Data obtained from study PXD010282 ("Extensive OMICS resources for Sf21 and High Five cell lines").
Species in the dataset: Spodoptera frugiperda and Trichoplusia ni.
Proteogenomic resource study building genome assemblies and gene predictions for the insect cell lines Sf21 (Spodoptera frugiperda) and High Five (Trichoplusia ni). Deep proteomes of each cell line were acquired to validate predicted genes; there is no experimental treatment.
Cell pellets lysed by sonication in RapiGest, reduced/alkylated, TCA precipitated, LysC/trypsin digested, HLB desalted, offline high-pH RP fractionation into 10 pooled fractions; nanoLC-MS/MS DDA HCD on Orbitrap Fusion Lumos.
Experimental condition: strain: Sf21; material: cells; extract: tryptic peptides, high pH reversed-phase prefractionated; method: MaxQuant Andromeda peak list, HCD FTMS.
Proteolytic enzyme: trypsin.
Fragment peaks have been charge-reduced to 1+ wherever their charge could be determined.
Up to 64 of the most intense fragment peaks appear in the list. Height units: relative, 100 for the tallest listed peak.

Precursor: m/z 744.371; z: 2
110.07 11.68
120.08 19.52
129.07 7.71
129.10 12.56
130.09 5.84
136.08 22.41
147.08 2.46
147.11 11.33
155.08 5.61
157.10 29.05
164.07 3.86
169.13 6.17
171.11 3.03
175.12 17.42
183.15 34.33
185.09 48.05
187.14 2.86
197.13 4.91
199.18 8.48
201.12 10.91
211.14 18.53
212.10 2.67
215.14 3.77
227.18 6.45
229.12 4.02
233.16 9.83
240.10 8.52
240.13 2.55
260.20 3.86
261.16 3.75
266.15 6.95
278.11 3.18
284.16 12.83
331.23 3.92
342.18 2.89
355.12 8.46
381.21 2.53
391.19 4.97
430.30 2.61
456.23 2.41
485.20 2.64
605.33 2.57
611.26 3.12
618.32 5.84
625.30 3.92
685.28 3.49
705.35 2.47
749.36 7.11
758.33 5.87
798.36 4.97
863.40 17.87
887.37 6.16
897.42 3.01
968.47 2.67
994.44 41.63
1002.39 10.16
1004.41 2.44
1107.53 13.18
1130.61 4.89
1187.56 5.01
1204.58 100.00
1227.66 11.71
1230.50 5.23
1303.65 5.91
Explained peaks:
175.12 y1
391.19 y3
618.32 y5
749.36 y6
863.40 y7
994.44 y8
1107.53 y9
1204.58 y10
1303.65 y11
185.09 b2
284.16 b3
381.21 b4
1187.56 y10-NH3
266.15 b3-H2O
157.10 a2
169.13 int. PV-CO
183.15 int. PI-CO
197.13 int. PV
201.12 int. LS
211.14 int. PI
342.18 int. PIM
456.23 int. PIMN
Candidate peptides:
1) SPVPIMNMNLSER (0.99)
Modified residues: none
Calculated monoisotopic mass: 1486.7272 Da
Intensity explained: 61%
Bonds covered: 9 of 12
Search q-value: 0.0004
Precursor neutral mass: 1486.727 Da